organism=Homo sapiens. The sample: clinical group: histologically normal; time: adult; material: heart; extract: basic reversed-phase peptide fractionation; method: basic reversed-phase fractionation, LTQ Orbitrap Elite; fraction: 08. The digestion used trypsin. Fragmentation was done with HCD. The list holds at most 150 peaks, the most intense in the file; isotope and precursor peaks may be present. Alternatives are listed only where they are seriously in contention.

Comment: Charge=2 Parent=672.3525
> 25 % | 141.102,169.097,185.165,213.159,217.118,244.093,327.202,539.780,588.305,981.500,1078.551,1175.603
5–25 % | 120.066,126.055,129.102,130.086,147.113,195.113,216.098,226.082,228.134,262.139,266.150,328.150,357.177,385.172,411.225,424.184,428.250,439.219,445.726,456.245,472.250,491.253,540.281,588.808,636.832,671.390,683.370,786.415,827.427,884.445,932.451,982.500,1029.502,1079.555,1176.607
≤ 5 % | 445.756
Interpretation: APPPPGSGPPVQDK
Conf.: 0.99
Elemental formula: C60H94N16O19
Bond coverage: 9 of 13
Protein: Protein cordon-bleu (COBL, O75128)
Position in protein: 302-315
Taxon: Homo sapiens
Neutral mass: 1342.690 Da
Fragment ions: 129.102 -> y1-H2O+, 130.086 -> y1-NH3+, 141.102 -> a2+, 147.113 -> y1+, 169.097 -> b2+, 195.113 -> PP internal, 216.098 -> QD-CO internal, 228.134 -> VQ internal, 244.093 -> QD internal, 262.139 -> y2+, 266.150 -> b3+, 491.253 -> y10++, 539.780 -> y11++, 540.281 -> y11++ M+1, 588.305 -> y12++, 588.808 -> y12++ M+1, 636.832 -> y13++, 683.370 -> y6+, 827.427 -> y8+, 884.445 -> y9+, 981.500 -> y10+, 982.500 -> y10+ M+1, 1078.551 -> y11+, 1079.555 -> y11+ M+1, 1175.603 -> y12+, 1176.607 -> y12+ M+1